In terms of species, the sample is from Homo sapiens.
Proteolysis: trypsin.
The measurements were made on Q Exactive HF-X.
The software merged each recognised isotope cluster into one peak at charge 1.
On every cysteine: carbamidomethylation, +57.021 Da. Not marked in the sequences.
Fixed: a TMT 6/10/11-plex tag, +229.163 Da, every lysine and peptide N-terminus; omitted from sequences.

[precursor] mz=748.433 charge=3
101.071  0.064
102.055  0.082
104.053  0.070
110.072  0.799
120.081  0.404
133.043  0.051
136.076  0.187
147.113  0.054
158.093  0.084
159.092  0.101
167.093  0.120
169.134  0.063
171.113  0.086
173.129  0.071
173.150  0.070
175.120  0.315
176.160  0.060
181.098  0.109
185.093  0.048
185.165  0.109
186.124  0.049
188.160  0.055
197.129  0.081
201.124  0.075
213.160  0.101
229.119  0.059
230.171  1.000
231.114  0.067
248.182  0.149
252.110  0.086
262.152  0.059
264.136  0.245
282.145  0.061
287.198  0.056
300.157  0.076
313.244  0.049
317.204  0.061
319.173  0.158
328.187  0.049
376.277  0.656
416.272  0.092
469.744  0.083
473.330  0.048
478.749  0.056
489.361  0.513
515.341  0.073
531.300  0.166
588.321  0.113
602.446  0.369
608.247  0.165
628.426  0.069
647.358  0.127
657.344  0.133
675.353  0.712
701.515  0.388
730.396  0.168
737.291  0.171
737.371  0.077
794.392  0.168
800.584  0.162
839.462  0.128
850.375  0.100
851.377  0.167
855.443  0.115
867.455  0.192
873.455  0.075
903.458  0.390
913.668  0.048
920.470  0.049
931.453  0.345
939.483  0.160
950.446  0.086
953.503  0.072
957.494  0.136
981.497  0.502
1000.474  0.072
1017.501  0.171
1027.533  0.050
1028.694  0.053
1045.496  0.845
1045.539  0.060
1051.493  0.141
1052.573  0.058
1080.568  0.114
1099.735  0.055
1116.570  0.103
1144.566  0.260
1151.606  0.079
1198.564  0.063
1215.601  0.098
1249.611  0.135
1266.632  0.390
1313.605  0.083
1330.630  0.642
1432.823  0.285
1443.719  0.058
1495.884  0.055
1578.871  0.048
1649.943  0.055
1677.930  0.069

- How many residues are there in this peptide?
  Length: 17 residues.

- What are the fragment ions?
  376.28 → y1
489.36 → y2
602.45 → y3
701.52 → y4
800.58 → y5
913.67 → y6
1028.69 → y7
1099.74 → y8
737.37 → b5
794.39 → b6
931.45 → b7
1045.50 → b8
1144.57 → b9
1215.60 → b10
1330.63 → b11
1443.72 → b12
730.40 → b6-CH4SO
867.46 → b7-CH4SO
981.50 → b8-CH4SO
1080.57 → b9-CH4SO
1151.61 → b10-CH4SO
1266.63 → b11-CH4SO
1313.61 → b11-NH3
903.46 → a7
1017.50 → a8
1116.57 → a9
300.16 → int. ADL
328.19 → int. DLV
104.05 → M immonium
110.07 → H immonium
230.17 → tag ion

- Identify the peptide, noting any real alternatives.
  GTM[Oxidation]TTGHNVADLVVILK
Estimated probability: 0.99
Next best: none in contention

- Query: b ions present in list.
  b5, b6, b7, b8, b9, b10, b11 and b12.

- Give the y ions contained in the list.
  y1, y2, y3, y4, y5, y6, y7 and y8.

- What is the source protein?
  Interleukin enhancer-binding factor 2 (ILF2, Q12905), residues 111 to 127.